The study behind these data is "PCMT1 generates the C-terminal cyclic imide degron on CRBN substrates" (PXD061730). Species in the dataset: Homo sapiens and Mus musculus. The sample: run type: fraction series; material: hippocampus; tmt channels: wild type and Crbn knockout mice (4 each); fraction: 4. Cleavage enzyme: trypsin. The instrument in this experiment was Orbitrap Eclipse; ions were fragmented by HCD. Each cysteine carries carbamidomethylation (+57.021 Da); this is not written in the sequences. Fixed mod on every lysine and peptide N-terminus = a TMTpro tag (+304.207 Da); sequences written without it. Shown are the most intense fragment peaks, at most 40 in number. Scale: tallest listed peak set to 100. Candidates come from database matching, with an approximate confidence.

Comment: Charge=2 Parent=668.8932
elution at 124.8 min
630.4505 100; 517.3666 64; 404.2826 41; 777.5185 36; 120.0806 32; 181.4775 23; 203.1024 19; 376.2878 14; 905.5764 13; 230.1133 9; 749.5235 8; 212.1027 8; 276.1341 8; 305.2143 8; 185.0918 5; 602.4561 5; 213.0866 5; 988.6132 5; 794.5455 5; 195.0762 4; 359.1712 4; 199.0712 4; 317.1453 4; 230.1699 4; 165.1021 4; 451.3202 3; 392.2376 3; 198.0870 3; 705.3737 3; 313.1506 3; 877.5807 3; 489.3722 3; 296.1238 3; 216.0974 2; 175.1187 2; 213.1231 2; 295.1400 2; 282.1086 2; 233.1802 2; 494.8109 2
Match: VLLFQTQSP (99%)
Mods: only the fixed ones | Formula: C56[13C]7H102N12[15N]2O17 | Precursor mass error: -0.3 ppm | Bond coverage: 6 of 8 | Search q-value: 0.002 | Measured neutral mass: 1335.772 Da | Termini: one end was not made by the enzyme
Fragment matches:
630.4505 100 "b3"; 517.3666 64 "b2"; 404.2826 41 "b1"; 777.5185 36 "b4"; 120.0806 32 "immonium F"; 181.4775 23 "?"; 203.1024 19 "y2"; 376.2878 14 "a1"; 905.5764 13 "b5"; 230.1133 9 "internal-QT"; 749.5235 8 "a4"; 212.1027 8 "internal-QT-H2O"; 276.1341 8 "internal-FQ"; 305.2143 8 "cleaved tag"; 185.0918 5 "y2-H2O"; 602.4561 5 "a3"; 213.0866 5 "?"; 988.6132 5 "b6-H2O"; 794.5455 5 "?"; 195.0762 4 "?"; 359.1712 4 "?"; 199.0712 4 "?"; 317.1453 4 "internal-TQS"; 230.1699 4 "?"; 165.1021 4 "?"; 451.3202 3 "?"; 392.2376 3 "?"; 198.0870 3 "internal-QS-H2O"; 705.3737 3 "?"; 313.1506 3 "y3-H2O"; 877.5807 3 "a5"; 489.3722 3 "a2"; 296.1238 3 "?"; 216.0974 2 "internal-QS"; 175.1187 2 "?"; 213.1231 2 "?"; 295.1400 2 "?"; 282.1086 2 "?"; 233.1802 2 "?"; 494.8109 2 "?"